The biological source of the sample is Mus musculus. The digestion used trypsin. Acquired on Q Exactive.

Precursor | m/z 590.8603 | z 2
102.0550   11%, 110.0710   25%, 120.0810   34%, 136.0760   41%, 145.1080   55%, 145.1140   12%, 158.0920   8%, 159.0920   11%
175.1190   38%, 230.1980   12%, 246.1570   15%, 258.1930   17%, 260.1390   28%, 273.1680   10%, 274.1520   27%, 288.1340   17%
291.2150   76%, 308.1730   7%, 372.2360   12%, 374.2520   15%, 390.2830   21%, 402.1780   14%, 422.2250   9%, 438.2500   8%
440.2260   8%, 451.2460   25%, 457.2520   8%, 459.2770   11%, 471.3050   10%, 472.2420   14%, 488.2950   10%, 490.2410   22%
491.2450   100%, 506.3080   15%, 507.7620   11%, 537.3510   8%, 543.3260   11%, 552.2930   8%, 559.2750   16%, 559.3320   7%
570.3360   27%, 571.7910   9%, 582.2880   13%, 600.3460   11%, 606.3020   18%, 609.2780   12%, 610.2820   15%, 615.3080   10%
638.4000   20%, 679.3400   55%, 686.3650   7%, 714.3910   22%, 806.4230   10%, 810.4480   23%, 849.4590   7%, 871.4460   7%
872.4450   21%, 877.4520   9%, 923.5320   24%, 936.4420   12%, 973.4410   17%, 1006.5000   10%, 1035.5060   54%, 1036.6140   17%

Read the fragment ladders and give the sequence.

In neutral form, the 2+ precursor at m/z 590.8603 has a mass of 1179.706 Da.

Reading the y ions from the C-terminus, with water plus a proton (19.018) as the start:
y1 291.2150: +272.1972 = K(+144.10)
y2 390.2830: +99.0680 = V
y3 537.3510: +147.0680 = F
y4 638.4000: +101.0490 = T
y6 810.4480: +172.0480 = a gap that could be D + G
y7 923.5320: +113.0840 = L/I
From: last y ion; to: whole peptide (MH+); difference: 257.18 = L/I with the terminal +144.10

Start at 1.007 (a proton) and follow the b series from the N-terminus:
b1 258.1930: +257.1857 = L/I with the terminal +144.10
b 543.3260: +285.1330 = a gap that could be E + R, or V + W

Partial sequence: [iTRAQ4plex]-LL<gap 172.0480>TFVK[iTRAQ4plex]. L = Leu or Ile.

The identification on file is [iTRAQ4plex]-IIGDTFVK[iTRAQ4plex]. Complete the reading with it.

The gap of 172.0480 is GD, calculated 172.048.
The peptide's calculated mass is 1179.711 Da.

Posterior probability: 0.99
Assigned peaks: 120.0810 -> F immonium | 145.1080 -> tag ion | 230.1980 -> a1 | 258.1930 -> b1 | 291.2150 -> y1 | 390.2830 -> y2 | 537.3510 -> y3 | 543.3260 -> b4 | 638.4000 -> y4 | 810.4480 -> y6 | 923.5320 -> y7